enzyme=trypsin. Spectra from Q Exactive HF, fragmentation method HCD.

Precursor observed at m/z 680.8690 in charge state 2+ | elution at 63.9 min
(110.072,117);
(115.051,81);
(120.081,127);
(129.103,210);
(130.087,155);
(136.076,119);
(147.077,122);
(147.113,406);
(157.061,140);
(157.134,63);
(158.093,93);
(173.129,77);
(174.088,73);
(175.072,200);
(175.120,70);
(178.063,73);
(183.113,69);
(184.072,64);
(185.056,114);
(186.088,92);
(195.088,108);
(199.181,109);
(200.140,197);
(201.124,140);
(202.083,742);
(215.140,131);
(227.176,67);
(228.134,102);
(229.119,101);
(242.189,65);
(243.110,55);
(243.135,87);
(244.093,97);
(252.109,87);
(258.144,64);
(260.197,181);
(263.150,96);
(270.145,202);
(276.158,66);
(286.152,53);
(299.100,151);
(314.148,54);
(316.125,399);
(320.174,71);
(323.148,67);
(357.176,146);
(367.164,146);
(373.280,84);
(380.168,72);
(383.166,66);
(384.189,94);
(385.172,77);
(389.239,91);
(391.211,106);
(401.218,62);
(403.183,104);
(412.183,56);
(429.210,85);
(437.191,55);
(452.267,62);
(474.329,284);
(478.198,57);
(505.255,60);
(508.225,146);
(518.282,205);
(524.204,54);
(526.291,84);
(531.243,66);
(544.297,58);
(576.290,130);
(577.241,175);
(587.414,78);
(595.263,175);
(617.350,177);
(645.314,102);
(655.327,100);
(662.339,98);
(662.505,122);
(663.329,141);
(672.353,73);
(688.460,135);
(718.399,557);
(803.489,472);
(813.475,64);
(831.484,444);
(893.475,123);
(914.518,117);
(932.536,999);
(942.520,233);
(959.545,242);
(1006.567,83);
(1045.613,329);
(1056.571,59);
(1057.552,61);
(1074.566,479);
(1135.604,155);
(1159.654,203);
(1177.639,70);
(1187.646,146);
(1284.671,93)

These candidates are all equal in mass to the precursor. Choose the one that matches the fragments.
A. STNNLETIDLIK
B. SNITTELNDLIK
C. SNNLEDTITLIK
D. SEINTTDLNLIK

SNNLEDTITLIK, labeled C. For the b and y ions, the match counts are 4 for A, 5 for B, 13 for C and 3 for D.

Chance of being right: 0.99
Annotation:
m/z 129.103: y1-H2O
m/z 130.087: y1-NH3
m/z 147.113: y1
m/z 174.088: a2
m/z 184.072: b2-H2O
m/z 185.056: b2-NH3
m/z 202.083: b2
m/z 242.189: y2-H2O
m/z 260.197: y2
m/z 299.100: b3-NH3
m/z 316.125: b3
m/z 357.176: internal-NLE
m/z 373.280: y3
m/z 412.183: b4-NH3
m/z 429.210: b4
m/z 474.329: y4
m/z 587.414: y5
m/z 672.353: p-NH3^2
m/z 688.460: y6
m/z 803.489: y7
m/z 914.518: y8-H2O
m/z 932.536: y8
m/z 1045.613: y9
m/z 1159.654: y10